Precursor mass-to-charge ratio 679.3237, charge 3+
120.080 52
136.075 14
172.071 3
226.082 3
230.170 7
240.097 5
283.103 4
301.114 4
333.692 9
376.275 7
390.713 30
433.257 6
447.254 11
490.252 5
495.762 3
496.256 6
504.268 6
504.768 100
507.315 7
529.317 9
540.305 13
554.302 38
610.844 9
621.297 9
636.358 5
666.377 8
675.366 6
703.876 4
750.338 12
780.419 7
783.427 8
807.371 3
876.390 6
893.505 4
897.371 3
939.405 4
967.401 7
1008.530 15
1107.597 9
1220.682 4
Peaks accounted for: 376.275: y1, 507.315: y2, 636.358: y3, 783.427: y4, 490.252: b2, 621.297: b3, 750.338: b4, 897.371: b5, 120.080: F immonium, 230.170: tag ion
Suggested sequence: [TMT6plex]-MEMEM[Oxidation]EQVFEMK[TMT6plex], very high, 99%
Mods: a TMT 6/10/11-plex tag on the N-terminus, oxidation on M5 and a TMT 6/10/11-plex tag on K12 | Error: -2.3 ppm | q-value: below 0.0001

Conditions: The sample comes from Homo sapiens. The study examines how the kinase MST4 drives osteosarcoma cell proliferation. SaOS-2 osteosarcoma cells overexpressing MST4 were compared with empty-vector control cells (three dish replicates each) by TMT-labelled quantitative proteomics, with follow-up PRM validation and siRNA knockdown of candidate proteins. Conditions of this sample: strain: SaOS-2; material: osteosarcoma cells; tmt mix: MST4 overexpression and empty vector control, three replicates each. Digestion enzyme: trypsin. Instrument = Orbitrap Fusion; fragmentation = HCD.